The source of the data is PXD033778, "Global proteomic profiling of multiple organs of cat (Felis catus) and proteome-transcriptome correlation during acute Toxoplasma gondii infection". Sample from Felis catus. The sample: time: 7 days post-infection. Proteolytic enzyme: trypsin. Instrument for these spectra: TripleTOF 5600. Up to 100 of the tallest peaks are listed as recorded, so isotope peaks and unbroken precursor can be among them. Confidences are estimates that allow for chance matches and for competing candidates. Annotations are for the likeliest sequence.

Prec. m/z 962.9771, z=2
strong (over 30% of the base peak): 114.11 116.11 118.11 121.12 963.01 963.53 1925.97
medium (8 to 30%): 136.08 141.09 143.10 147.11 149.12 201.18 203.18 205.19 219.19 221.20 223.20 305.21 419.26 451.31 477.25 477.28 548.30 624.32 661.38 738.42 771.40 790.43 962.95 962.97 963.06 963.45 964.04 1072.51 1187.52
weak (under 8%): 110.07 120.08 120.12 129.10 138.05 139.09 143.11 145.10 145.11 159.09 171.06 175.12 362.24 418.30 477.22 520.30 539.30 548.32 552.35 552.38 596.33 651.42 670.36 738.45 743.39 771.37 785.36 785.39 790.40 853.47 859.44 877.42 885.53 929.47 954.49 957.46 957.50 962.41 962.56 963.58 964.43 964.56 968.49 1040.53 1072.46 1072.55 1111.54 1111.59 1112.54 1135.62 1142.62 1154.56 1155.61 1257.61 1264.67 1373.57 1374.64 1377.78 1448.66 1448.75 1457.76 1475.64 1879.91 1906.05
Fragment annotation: 121.12 (reporter ion), 118.11 (reporter ion), 116.11 (reporter ion), 114.11 (reporter ion), 451.31 (y1), 477.25 (b2), 738.42 (y4), 1072.51 (b6), 771.40 (b4), 624.32 (b3), 305.21 (intact tag), 1187.52 (b7), 853.47 (y5), 362.24 (b1), 968.49 (y6), 159.09 (imm(W)), 596.33 (a3), 954.49 (precursor-NH3++), 1154.56 (y7), 120.12 (reporter ion)
Putative peptide: [iTRAQ8plex]-GDFFWDDGETK[iTRAQ8plex]
Posterior probability: 0.99
Modified residues: an iTRAQ 8-plex tag on the N-terminus and an iTRAQ 8-plex tag on K11
Chemical formula: C74[13C]14H125N19[15N]2O27
Precursor mass error: -3.5 ppm
Intensity explained: 30%
Bonds covered: 8 of 10
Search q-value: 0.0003
Protein: P-type domain-containing protein (SI, A0ABI7WVT0)
Residues: 830-840
Organism: Felis catus